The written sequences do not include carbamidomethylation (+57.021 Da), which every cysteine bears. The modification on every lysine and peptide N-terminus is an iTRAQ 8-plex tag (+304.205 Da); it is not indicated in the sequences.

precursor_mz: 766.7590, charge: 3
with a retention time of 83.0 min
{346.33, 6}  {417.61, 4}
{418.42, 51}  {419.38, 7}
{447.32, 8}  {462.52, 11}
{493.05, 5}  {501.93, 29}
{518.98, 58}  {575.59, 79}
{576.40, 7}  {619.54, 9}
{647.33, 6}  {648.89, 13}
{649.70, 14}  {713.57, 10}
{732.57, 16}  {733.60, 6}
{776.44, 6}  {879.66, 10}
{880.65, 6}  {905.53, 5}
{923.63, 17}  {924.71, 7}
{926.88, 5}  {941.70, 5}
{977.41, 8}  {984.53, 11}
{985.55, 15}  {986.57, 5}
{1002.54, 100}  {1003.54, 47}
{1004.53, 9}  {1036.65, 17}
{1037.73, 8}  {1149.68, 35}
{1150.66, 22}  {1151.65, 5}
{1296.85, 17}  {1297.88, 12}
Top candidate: LPPTPLLLFPEEEATNGR
Posterior probability: 99%
Modified residues: only the fixed ones; Chemical formula: C98[13C]7H168N25[15N]O31; Calculated mass: 2297.2574 Da; Intensity explained: 86%; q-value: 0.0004
What each peak is: 346.33 is y3, 418.42 is b1, 419.38 is b1 M+1, 447.32 is y4, 462.52 is b6++, 501.93 is y9++, 518.98 is b7++, 575.59 is y10++, 647.33 is y6, 648.89 is b9++, 713.57 is b4, 776.44 is y7, 905.53 is y8, 923.63 is b6, 924.71 is b6 M+1, 926.88 is b14++, 977.41 is b15++, 984.53 is y9-H2O, 985.55 is y9-NH3, 986.57 is y9-NH3 M+1, 1002.54 is y9, 1003.54 is y9 M+1, 1036.65 is b7, 1037.73 is b7 M+1, 1149.68 is y10, 1150.66 is y10 M+1, 1296.85 is b9, 1297.88 is b9 M+1

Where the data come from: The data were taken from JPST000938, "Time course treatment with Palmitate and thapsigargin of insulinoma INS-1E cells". The biological source of the sample is Rattus rattus. Conditions of this sample: material: INS-1E insulinoma cells; strain: INS-1E. Proteins were cut into peptides with trypsin. Recorded with CID fragmentation (instrument: LTQ Orbitrap Velos). Fragment tolerance: 0.5 m/z.